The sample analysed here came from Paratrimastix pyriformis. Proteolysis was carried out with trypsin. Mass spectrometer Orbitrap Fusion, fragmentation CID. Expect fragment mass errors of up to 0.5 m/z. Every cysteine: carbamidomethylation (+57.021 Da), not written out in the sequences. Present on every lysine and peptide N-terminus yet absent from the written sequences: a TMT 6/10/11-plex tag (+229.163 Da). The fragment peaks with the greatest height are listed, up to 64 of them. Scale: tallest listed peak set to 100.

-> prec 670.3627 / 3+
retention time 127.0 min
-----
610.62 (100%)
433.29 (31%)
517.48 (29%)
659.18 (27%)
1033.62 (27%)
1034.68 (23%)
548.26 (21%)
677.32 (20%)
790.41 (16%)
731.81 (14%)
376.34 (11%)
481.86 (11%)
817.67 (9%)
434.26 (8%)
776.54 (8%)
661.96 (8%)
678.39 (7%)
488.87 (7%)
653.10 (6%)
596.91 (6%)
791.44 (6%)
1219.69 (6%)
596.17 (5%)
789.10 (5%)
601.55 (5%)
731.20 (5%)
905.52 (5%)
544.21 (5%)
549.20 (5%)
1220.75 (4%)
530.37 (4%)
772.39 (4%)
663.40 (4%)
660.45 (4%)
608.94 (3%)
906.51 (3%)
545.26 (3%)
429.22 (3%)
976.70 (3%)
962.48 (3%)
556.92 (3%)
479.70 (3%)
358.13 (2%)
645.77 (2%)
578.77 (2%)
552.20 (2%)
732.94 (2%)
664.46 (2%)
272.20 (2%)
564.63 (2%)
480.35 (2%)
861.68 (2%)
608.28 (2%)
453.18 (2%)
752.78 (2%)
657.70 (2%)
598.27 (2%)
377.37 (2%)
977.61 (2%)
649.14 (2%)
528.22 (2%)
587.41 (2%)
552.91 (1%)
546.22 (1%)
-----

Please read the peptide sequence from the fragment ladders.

Charge 3+ and m/z 670.3627 put the neutral mass of the precursor at 2008.066 Da.

y ions read from the C-terminal end; the starting point is water plus a proton (19.018):
y1 376.34: +357.32 = K(+229.16)
y2 433.29: +56.95 = G
y3 548.26: +114.97 = D
y4 677.32: +129.06 = E
y5 790.41: +113.09 = L/I
y6 976.70: +186.29 = W
Remaining mass between the last y ion and MH+: 1032.37 = a gap of unknown composition

With a proton (1.007) as the starting point, the b ladder from the N-terminus reads:
b? 663.40: +662.39 = a gap of unknown composition
b? 776.54: +113.14 = L/I
b? 905.52: +128.98 = E
b? 962.48: +56.96 = G
b? 1033.62: +71.14 = A
b? 1219.69: +186.07 = W

Combined: <gap 662.39>LEGAWLEDGK. These steps give only the mass of each gap. Any L could be I.

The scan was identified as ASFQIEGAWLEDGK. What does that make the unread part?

Gap 662.39 -> (+229.16)-ASFQ (662.359)
The peptide's calculated mass is 2008.067 Da.

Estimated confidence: 99%
Fragment ions: y1 at 376.34 | y1 13C at 377.37 | y2 at 433.29 | y2 13C at 434.26 | b7^2 at 481.86 | y6^2 at 488.87 | b8^2 at 517.48 | y3-18 at 530.37 | y3 at 548.26 | y3 13C at 549.20 | b9^2 at 610.62 | y4-17 at 660.45 | b4 at 663.40 | b4 13C at 664.46 | y4 at 677.32 | y4 13C at 678.39 | b11^2 at 731.81 | y5-18 at 772.39 | b5 at 776.54 | b12^2 at 789.10 | y5 at 790.41 | y5 13C at 791.44 | b13^2 at 817.67 | b6 at 905.52 | b6 13C at 906.51 | b7 at 962.48 | y6 at 976.70 | y6 13C at 977.61 | b8 at 1033.62 | b9 at 1219.69 | b9 13C at 1220.75